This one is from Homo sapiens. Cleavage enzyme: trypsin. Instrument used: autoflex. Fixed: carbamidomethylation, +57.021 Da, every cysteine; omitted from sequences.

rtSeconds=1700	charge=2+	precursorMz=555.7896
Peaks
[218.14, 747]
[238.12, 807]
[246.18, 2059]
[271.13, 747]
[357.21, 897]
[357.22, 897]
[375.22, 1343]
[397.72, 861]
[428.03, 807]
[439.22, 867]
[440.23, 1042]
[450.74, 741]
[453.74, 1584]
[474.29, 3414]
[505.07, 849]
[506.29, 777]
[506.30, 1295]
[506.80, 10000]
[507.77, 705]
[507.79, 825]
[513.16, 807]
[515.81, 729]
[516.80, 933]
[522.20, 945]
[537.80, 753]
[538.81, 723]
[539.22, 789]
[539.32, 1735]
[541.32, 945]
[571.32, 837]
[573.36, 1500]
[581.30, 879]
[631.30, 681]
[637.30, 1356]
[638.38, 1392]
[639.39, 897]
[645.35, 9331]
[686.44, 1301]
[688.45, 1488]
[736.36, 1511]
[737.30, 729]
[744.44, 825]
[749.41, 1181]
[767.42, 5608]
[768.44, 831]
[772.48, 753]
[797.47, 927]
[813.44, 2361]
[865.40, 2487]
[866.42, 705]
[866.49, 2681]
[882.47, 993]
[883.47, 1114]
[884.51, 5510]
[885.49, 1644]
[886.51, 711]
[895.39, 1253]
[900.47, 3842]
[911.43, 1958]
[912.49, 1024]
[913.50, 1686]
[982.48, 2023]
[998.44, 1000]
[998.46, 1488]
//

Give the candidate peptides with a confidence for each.
KS[Phospho]ELVVEVK (confidence 99%)

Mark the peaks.
p-H3PO4^2 (506.80), b7-H3PO4 (767.42), y8-H3PO4 (884.51), y4 (474.29), b8-H3PO4 (866.49), b7 (865.40), y2 (246.18), y8 (982.48), b5-H3PO4 (539.32), b6 (736.36), y5 (573.36), b6-H3PO4 (638.38), b5 (637.30), y3 (375.22), y6 (686.44), y7-H2O (797.47), y3-H2O (357.21)

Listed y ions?
y2, y3, y4, y5, y6 and y8.

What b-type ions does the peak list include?
b5, b6 and b7.

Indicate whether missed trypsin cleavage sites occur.
1 missed: after K1.

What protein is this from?
Cell surface glycoprotein MUC18 (MCAM, P43121), residues 605 to 613.